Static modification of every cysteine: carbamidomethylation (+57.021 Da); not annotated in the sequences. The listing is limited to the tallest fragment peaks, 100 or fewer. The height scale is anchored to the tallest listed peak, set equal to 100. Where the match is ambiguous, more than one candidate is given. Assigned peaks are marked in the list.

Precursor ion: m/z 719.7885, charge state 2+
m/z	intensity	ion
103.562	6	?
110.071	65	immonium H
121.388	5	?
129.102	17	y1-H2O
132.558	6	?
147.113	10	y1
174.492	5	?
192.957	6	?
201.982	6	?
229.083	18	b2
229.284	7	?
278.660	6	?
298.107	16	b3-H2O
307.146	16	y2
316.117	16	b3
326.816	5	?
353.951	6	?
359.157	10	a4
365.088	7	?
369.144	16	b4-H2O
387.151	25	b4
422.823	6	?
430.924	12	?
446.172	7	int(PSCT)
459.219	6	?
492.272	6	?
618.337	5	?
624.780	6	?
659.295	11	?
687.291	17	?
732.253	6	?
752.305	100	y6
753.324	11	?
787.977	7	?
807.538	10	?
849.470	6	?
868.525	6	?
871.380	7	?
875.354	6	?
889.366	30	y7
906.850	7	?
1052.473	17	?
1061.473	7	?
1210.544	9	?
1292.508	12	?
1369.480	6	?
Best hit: [Acetyl]-ADSAYHPSCTCK [99%]
Chemical formula: C58H87N17O22S2 | Monoisotopic mass: 1437.5653 Da | Share of listed intensity explained: 58% | Stretches of unproven order: A1-D2, P7-T10

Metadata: The sample was obtained from Homo sapiens. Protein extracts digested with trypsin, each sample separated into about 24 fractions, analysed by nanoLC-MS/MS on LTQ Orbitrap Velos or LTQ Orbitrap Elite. Peptides were generated by digestion with trypsin. Fragmentation was done with HCD.